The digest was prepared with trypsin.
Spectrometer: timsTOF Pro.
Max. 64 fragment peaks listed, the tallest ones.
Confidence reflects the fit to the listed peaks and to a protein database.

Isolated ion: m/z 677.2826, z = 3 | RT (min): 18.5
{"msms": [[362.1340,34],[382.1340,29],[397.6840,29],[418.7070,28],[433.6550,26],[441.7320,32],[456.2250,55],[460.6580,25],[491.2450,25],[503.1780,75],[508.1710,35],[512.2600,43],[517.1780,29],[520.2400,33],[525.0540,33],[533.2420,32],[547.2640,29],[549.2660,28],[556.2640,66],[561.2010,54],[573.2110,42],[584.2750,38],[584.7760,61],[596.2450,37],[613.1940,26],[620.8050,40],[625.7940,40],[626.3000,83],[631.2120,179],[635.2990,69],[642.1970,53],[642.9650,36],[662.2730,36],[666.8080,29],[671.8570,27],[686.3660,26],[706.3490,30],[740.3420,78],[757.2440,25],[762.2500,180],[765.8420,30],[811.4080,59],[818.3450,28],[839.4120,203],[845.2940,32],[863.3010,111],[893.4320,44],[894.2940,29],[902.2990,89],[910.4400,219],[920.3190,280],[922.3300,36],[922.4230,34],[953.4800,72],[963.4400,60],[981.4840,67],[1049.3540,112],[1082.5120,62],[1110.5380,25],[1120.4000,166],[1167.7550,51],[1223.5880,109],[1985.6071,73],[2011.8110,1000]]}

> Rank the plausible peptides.
FGGLHGGNVAAEGTMEC[Carbamidomethyl]EGH (confidence 99%)

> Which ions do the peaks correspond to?
362.1340 = internal-TME, 460.6580 = y8(2+), 491.2450 = b11(2+), 512.2600 = b5, 547.2640 = b12-17(2+), 584.2750 = b13(2+), 613.1940 = y5-18, 625.7940 = b14-18(2+), 626.3000 = b7, 631.2120 = y5, 740.3420 = b8, 762.2500 = y6, 839.4120 = b9, 845.2940 = y7-18, 863.3010 = y7, 893.4320 = b10-17, 902.2990 = y8-18, 910.4400 = b10, 920.3190 = y8, 981.4840 = b11, 1049.3540 = y9, 1110.5380 = b12, 1120.4000 = y10